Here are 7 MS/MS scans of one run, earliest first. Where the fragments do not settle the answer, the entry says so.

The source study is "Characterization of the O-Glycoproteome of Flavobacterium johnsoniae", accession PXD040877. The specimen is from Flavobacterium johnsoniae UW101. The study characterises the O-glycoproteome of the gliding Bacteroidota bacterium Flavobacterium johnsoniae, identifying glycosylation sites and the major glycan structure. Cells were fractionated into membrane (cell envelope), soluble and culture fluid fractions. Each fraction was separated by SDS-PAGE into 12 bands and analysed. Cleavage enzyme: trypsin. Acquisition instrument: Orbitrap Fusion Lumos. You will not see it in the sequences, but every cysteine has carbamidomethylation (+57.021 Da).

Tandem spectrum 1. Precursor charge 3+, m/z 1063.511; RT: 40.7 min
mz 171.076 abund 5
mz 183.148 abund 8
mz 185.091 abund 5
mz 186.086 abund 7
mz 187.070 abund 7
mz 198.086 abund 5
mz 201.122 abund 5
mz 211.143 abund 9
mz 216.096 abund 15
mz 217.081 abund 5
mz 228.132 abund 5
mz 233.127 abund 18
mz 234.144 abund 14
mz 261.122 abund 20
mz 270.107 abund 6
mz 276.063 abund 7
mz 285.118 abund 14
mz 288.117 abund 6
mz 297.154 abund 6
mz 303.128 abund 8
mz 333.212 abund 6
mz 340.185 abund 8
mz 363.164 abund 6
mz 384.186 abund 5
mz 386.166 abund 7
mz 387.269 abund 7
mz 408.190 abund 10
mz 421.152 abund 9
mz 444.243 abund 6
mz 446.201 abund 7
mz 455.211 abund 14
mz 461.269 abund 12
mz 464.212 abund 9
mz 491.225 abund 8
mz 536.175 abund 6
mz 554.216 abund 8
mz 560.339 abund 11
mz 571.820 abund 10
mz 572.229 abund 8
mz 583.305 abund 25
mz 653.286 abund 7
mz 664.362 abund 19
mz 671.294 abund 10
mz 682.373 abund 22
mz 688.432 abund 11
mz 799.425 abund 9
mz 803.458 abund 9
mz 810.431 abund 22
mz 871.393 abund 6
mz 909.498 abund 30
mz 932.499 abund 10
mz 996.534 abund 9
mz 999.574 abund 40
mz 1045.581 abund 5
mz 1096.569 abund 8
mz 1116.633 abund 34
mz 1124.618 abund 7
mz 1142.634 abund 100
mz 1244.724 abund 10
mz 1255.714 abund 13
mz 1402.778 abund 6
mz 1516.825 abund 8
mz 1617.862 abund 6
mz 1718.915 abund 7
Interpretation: AN[+0.9840]TSNTVVDCPYFTTNFIPLEDKVQVSK - fairly high
Modified residues: deamidation on N2 | Species: Flavobacterium johnsoniae | Neutral mass: 3187.511 Da | Order not shown by the fragments: A1-N2, S4-F13, S27-K28
Fragment ions:
* 187.070 = b2
* 234.144 = y2
* 270.107 = b3-H2O
* 285.118 = internal TSN-H2O
* 288.117 = b3
* 303.128 = internal TSN
* 333.212 = y3
* 340.185 = internal PLE
* 363.164 = internal TNF
* 408.190 = internal PYF
* 421.152 = internal CPY
* 444.243 = y4-NH3
* 455.211 = internal PLED
* 461.269 = y4
* 464.212 = internal FTTN
* 536.175 = internal DCPY
* 560.339 = y5
* 571.820 = y10^2+
* 572.229 = b6-H2O
* 583.305 = internal PLEDK
* 671.294 = b7-H2O
* 682.373 = internal PLEDKV
* 688.432 = y6
* 803.458 = y7
* 932.499 = y8
* 1045.581 = y9
* 1124.618 = y10-H2O
* 1142.634 = y10
* 1255.714 = y11
* 1402.778 = y12
* 1516.825 = y13
* 1617.862 = y14
* 1718.915 = y15

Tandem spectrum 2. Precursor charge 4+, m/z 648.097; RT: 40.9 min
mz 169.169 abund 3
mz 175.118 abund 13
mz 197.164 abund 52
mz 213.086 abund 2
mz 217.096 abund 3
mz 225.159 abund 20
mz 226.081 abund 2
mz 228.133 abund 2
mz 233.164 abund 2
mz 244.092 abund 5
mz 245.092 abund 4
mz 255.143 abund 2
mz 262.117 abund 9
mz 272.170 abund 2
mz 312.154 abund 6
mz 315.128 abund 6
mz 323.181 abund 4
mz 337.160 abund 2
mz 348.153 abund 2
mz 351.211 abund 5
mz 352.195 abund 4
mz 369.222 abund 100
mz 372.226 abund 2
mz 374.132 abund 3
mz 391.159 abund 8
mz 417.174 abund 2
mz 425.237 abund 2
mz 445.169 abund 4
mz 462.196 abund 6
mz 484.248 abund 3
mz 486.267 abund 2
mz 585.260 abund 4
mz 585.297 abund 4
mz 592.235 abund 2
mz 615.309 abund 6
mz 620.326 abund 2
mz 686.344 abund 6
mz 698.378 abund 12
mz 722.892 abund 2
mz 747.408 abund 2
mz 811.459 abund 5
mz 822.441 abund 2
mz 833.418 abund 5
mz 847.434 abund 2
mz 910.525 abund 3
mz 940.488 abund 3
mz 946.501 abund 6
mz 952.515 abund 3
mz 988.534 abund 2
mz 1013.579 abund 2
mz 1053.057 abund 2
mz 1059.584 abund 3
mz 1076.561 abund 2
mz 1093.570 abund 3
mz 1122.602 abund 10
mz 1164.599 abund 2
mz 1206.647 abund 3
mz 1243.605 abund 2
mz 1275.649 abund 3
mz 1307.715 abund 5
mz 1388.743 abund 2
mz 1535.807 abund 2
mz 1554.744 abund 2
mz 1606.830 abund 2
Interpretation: [+26.0157]-VVFNEAFIAQHGKPDVIITDPPR - fairly high
Modified residues: an acetaldehyde adduct on the N-terminus | Species: Flavobacterium johnsoniae | Neutral mass: 2588.359 Da | Order not shown by the fragments: V1-V2, A9-Q10, G12-K13, P14-D15
Fragment ions:
* 175.118 = y1
* 197.164 = a2
* 213.086 = internal PD
* 225.159 = b2
* 226.081 = internal NE-H2O
* 244.092 = internal NE
* 255.143 = y2-NH3
* 262.117 = internal FN
* 272.170 = y2
* 312.154 = internal PDV
* 315.128 = internal NEA
* 323.181 = internal HGK
* 337.160 = internal AQH
* 348.153 = internal EAF
* 351.211 = y3-H2O
* 352.195 = y3-NH3
* 369.222 = y3
* 372.226 = b3
* 391.159 = internal FNE
* 425.237 = internal PDVI
* 462.196 = internal FNEA
* 484.248 = y4
* 486.267 = b4
* 585.297 = y5
* 615.309 = b5
* 686.344 = b6
* 698.378 = y6
* 722.892 = y13^2+
* 811.459 = y7
* 822.441 = y15^2+
* 833.418 = b7
* 910.525 = y8
* 946.501 = b8
* 952.515 = y17^2+
* 1122.602 = y10
* 1307.715 = y12

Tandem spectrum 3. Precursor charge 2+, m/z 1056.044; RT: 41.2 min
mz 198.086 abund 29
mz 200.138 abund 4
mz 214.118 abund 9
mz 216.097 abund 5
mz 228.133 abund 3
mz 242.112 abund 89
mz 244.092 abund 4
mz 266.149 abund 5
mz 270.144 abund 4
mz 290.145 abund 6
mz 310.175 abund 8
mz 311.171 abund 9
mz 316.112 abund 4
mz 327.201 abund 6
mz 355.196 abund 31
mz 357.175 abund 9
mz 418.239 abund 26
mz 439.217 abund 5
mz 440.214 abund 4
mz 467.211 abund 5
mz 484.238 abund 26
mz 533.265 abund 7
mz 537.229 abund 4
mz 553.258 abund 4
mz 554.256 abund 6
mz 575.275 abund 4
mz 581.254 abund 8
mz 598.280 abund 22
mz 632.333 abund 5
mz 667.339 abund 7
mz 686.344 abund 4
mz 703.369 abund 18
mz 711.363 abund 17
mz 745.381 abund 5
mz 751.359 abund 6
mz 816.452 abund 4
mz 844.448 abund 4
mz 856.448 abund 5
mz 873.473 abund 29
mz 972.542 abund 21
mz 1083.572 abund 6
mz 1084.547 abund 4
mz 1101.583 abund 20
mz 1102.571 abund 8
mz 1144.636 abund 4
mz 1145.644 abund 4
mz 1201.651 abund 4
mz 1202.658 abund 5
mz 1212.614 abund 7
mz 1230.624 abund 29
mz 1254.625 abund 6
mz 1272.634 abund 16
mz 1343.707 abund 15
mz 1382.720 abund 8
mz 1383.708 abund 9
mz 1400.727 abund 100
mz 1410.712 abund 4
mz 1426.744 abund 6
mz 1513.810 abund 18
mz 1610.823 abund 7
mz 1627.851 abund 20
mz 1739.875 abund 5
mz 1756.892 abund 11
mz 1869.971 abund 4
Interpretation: [+26.0157]-TNIENIGLEEVGIAVDRDK - medium
Neutral mass: 2110.073 Da
Fragment ions:
* 200.138 = internal NI-CO
* 214.118 = a2
* 216.097 = internal EN-CO
* 228.133 = internal NI
* 242.112 = b2
* 244.092 = internal EN
* 327.201 = a3
* 355.196 = b3
* 357.175 = internal NIE
* 418.239 = y3
* 467.211 = b4-NH3
* 484.238 = b4
* 533.265 = y4
* 581.254 = b5-NH3
* 598.280 = b5
* 632.333 = y5
* 686.344 = y6-NH3
* 703.369 = y6
* 711.363 = b6
* 751.359 = b7-NH3
* 816.452 = y7
* 856.448 = y8-NH3
* 873.473 = y8
* 972.542 = y9
* 1083.572 = y10-H2O
* 1084.547 = y10-NH3
* 1101.583 = y10
* 1212.614 = y11-H2O
* 1230.624 = y11
* 1343.707 = y12
* 1382.720 = y13-H2O
* 1383.708 = y13-NH3
* 1400.727 = y13
* 1513.810 = y14
* 1610.823 = y15-NH3
* 1627.851 = y15
* 1739.875 = y16-NH3
* 1756.892 = y16
* 1869.971 = y17

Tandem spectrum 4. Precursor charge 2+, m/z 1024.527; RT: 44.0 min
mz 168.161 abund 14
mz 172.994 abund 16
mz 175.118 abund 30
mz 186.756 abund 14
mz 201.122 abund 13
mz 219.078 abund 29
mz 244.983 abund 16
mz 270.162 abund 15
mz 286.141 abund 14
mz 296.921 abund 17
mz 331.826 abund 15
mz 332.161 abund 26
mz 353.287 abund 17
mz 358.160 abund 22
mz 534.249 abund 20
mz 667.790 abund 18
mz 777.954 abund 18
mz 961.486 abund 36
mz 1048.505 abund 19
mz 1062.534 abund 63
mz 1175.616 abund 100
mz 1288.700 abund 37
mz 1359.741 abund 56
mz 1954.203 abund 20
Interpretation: AM[+15.9949]LEDIAILTGGTVISE[+14.0157]ER - low; AM[+15.9949]LEDIAILTGGTVISEE[+14.0157]R - low
Species: Flavobacterium johnsoniae | Neutral mass: 2047.039 Da
Fragment ions, assuming the first:
* 175.118 = y1
* 201.122 = internal TV
* 219.078 = b2
* 332.161 = b3
* 358.160 = internal LED
* 534.249 = y4
* 961.486 = y9
* 1062.534 = y10
* 1175.616 = y11
* 1288.700 = y12
* 1359.741 = y13

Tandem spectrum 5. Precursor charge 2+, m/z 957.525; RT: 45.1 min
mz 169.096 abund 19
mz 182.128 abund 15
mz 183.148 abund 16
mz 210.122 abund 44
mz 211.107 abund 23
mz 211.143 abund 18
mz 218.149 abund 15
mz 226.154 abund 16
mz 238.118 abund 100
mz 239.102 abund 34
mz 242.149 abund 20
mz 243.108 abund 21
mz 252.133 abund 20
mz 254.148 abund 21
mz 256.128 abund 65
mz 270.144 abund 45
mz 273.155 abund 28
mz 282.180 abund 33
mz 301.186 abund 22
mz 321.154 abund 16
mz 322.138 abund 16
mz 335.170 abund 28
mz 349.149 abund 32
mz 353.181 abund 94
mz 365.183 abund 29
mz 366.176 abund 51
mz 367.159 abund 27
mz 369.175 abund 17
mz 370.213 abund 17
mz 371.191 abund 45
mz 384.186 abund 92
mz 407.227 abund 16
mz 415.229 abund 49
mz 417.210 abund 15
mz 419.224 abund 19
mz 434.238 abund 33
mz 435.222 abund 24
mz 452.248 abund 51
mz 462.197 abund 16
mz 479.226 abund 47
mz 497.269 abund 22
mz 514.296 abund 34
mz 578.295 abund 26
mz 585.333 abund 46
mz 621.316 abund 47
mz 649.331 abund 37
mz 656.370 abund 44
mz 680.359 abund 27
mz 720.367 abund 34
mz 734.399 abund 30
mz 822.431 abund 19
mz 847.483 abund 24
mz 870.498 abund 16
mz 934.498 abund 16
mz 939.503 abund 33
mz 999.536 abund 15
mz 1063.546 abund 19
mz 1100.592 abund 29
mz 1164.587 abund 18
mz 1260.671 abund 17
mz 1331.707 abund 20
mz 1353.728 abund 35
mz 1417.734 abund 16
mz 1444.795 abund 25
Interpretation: [+42.0106]-LNTVIANADIIITTTGNK - fairly high
Modified residues: acetylation on the N-terminus | Species: Flavobacterium johnsoniae | Neutral mass: 1913.035 Da | Order not shown by the fragments: L1-N2, N7-I10, T15-K18
Fragment ions:
* 242.149 = a2
* 252.133 = b2-H2O
* 270.144 = b2
* 353.181 = b3-H2O
* 371.191 = b3
* 419.224 = y4
* 452.248 = b4-H2O
* 621.316 = y6
* 734.399 = y7
* 822.431 = b8-NH3
* 847.483 = y8
* 1260.671 = y12
* 1331.707 = y13
* 1444.795 = y14

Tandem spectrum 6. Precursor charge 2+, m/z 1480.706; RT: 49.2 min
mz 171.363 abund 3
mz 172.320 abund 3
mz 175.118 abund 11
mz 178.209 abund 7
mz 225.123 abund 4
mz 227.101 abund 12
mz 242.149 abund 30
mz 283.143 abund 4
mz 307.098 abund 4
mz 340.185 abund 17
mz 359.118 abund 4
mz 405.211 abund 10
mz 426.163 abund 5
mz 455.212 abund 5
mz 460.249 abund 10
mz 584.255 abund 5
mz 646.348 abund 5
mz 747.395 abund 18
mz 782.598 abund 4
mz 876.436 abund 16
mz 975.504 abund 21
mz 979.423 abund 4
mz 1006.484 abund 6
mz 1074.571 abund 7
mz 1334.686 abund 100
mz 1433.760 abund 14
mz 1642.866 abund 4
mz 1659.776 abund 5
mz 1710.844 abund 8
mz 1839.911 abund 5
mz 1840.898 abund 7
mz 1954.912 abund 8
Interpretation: LQYFDPELN[+0.9840]ENYVPYVVETSVGLDR - fairly high
Modified residues: deamidation on N9 | Species: Flavobacterium johnsoniae | Neutral mass: 2959.397 Da | Order not shown by the fragments: L1-Q2, F4-L8, N11-Y12, P14-Y15, S20-V21, G22-D24
Fragment ions:
* 175.118 = y1
* 225.123 = b2-NH3
* 227.101 = internal PE
* 242.149 = b2
* 340.185 = internal PEL
* 359.118 = internal N[+0.9840]EN
* 405.211 = b3
* 426.163 = internal YFD
* 455.212 = internal DPEL
* 460.249 = y4
* 584.255 = internal PELN[+0.9840]E
* 646.348 = y6
* 747.395 = y7
* 876.436 = y8
* 975.504 = y9
* 1006.484 = b8
* 1074.571 = y10
* 1334.686 = y12
* 1433.760 = y13
* 1710.844 = y15
* 1839.911 = y16
* 1954.912 = y17

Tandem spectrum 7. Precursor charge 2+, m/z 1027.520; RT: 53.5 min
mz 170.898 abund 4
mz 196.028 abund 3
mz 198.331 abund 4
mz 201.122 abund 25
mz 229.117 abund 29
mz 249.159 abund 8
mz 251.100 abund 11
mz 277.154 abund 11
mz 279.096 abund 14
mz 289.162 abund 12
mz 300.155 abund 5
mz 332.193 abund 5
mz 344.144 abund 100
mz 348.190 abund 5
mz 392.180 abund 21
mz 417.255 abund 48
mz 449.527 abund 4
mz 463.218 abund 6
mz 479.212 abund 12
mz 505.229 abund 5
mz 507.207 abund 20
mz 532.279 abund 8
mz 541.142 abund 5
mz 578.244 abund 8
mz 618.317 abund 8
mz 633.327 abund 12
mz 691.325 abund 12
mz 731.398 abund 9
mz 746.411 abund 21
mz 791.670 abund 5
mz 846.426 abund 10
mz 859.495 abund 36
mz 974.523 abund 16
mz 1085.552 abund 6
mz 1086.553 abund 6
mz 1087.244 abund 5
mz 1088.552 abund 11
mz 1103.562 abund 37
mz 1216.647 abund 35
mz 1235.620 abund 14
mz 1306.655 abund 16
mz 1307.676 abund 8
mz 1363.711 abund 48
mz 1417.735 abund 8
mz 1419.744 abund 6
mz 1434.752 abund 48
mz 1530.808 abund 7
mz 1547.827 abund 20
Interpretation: DLDYLAFLEDILTDNRK - high
Modified residues: none | Species: Flavobacterium johnsoniae | Neutral mass: 2053.025 Da | Order not shown by the fragments: D1-L2, N15-K17
Fragment ions:
* 201.122 = a2
* 229.117 = b2
* 249.159 = internal YL-CO
* 251.100 = internal DY-CO
* 277.154 = internal YL
* 279.096 = internal DY
* 332.193 = internal LAF
* 344.144 = b3
* 348.190 = internal YLA
* 392.180 = internal LDY
* 417.255 = y3
* 463.218 = internal DYLA
* 479.212 = a4
* 505.229 = internal FLED
* 507.207 = b4
* 532.279 = y4
* 633.327 = y5
* 691.325 = b6
* 746.411 = y6
* 859.495 = y7
* 974.523 = y8
* 1085.552 = y9-H2O
* 1086.553 = y9-H2O 13C
* 1103.562 = y9
* 1216.647 = y10
* 1363.711 = y11
* 1417.735 = y12-NH3
* 1434.752 = y12
* 1530.808 = y13-NH3
* 1547.827 = y13